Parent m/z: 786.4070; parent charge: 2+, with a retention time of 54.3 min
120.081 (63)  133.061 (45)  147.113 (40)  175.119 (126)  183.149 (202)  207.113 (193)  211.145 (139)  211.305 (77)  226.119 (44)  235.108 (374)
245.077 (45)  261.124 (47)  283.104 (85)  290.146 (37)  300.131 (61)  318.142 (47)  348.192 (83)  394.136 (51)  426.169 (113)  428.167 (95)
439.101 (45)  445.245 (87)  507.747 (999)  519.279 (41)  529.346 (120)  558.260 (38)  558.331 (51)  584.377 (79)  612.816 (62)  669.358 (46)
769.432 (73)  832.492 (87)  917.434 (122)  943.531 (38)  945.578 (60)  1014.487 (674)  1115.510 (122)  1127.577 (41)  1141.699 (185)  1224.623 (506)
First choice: SFLPLPPNLSSEDR (confident, 99%)
Elemental formula: C70H110N18O23
Theoretical neutral mass: 1570.7991 Da
Share of listed intensity explained: 71%
Neutral mass: 1570.799 Da
Order taken from the database: S1-F2, P7-E12
Ions assigned:
120.081 → imm F
175.119 → y1+
183.149 → int(LP-CO)
207.113 → a2+
211.145 → int(LP)
235.108 → b2+
245.077 → int(ED)
290.146 → y2+
348.192 → b3+
445.245 → b4+
507.747 → y9++
558.331 → b5+
612.816 → y11++
669.358 → y12++
917.434 → y8+
1014.487 → y9+
1127.577 → y10+
1224.623 → y11+

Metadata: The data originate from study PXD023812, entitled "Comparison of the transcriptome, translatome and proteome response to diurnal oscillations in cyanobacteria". Material from Synechocystis sp. PCC 6803 substr. GT-I was analysed. Sample details: strain: PCC 6803 substrain GT-I; material: cells; medium: BG-11; setting: turbidostat photobioreactor, artificial day-night light regime, 7% CO2. Proteins were cut into peptides with trypsin. Instrument used: Q Exactive HF. Fragmentation used: HCD.